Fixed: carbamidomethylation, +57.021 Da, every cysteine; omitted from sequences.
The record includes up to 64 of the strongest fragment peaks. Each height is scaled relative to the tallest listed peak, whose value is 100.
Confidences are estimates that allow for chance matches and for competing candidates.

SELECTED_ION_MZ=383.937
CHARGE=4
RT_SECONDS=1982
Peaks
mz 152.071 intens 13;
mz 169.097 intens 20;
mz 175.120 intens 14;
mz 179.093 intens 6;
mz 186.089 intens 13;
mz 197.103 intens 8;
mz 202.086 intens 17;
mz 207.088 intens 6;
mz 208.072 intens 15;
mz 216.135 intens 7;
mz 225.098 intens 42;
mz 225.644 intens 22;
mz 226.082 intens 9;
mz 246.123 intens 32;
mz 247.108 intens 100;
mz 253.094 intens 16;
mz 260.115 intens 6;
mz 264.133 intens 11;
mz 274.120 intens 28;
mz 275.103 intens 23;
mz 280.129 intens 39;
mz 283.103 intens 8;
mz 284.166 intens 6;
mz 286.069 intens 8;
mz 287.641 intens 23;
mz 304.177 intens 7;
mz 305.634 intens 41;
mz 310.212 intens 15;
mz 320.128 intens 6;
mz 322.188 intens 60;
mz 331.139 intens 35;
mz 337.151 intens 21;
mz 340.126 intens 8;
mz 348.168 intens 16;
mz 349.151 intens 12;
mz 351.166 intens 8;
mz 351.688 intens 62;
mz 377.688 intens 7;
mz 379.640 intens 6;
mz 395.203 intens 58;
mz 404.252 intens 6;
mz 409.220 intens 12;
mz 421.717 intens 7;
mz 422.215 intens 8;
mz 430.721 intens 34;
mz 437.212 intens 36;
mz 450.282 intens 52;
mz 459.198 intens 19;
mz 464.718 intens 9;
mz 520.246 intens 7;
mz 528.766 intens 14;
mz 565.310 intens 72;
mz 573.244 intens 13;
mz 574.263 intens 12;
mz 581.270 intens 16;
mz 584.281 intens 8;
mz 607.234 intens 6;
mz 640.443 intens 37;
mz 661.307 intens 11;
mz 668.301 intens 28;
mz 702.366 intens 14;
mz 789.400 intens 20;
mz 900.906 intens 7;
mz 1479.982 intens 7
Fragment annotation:
y3 +FRK 450.282
y3++ 225.644
y4 +D 565.310
y5 +H 702.366
y5++ 351.688
y6 +S 789.400
y6++ 395.203
y7++ +A 430.721
b2 +[Gln->pyro-Glu]-QY 275.103
y7-H2O++ 421.717
y9-NH3++ 528.766
a2 247.108
internal SHD 340.126
internal YGQ 349.151
Likeliest peptide: [Gln->pyro-Glu]-QYGQNVASHDFRK (firm, 99%)
Mods: cyclisation to pyroglutamate on the N-terminus; Monoisotopic mass: 1531.7168 Da; Bonds covered: 6 of 12; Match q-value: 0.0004; Measured neutral mass: 1531.719 Da

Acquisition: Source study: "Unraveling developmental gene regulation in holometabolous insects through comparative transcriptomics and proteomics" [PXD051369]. In terms of species, the sample is from Bombyx mori. The sample: material: whole animal; time: egg, freshly laid (white); stage: egg. The protein sample was treated with trypsin for digestion. Run on Orbitrap Exploris 480, fragmented with HCD.